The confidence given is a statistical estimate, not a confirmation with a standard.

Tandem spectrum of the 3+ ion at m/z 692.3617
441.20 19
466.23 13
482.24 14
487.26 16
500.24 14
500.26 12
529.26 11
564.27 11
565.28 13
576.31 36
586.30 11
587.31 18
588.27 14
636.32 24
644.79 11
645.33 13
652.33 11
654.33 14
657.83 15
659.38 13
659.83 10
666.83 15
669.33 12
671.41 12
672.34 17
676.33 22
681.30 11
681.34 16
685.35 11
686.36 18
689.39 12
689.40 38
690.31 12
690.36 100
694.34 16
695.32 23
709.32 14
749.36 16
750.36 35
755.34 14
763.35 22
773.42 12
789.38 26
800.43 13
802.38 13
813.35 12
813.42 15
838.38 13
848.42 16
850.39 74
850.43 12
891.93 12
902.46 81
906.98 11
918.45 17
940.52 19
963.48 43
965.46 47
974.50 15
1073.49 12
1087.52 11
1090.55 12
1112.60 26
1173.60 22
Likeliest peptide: KLAETMDLPIISTDDREK - 90%
Matched intensity: 28% | Backbone bonds with an ion: 6 of 17 | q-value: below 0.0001 | Observed mass: 2074.063 Da | Stretches of unproven order: K1-D7, T13-K18
Matched peaks:
y8^2+: 482.24
b9^2+: 500.26
y10^2+: 587.31
parent-H2O^3+: 686.36
y6: 763.35
b7: 789.38
y7: 850.39
b8: 902.46
y8: 963.48
b10: 1112.60
y10: 1173.60

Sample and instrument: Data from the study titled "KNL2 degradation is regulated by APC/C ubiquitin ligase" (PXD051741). Source organism: Arabidopsis thaliana. Recorded for this sample: extract: IgG bead affinity purification, in-gel tryptic digest. Proteins were subjected to digestion with trypsin. Mass spectrometer: maXis.